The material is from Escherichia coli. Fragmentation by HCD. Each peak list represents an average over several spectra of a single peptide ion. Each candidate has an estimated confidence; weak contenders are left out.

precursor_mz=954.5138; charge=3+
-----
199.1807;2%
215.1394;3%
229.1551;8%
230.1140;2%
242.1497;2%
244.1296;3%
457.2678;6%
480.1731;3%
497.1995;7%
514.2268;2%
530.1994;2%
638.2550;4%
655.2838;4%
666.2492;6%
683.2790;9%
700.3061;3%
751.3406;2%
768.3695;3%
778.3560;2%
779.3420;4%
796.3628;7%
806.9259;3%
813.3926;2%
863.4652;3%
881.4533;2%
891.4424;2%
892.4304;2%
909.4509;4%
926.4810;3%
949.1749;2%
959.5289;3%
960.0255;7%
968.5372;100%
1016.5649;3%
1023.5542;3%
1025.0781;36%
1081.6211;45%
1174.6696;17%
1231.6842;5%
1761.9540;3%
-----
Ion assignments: 230.1140 = int(TQ); 497.1995 = b5-NH3; 514.2268 = b5; 530.1994 = int(DNNW); 683.2790 = b6-NH3; 700.3061 = b6; 796.3628 = b7-NH3; 806.9259 = y14++; 813.3926 = b7; 863.4652 = y15++; 909.4509 = b8-NH3; 926.4810 = b8; 959.5289 = y17-H2O++; 960.0255 = y17-NH3++; 968.5372 = y17++; 1016.5649 = y18-NH3++; 1025.0781 = y18++; 1081.6211 = y19++; 1174.6696 = y20++; 1231.6842 = y21++
Match: GLDNNWLIPLLNTTQQPALAELRDR
Certainty: 90%
PTMs: none; Backbone bonds with an ion: 7 of 24; Residues the ladder does not order: G1-N4, P9-L10, N12-R25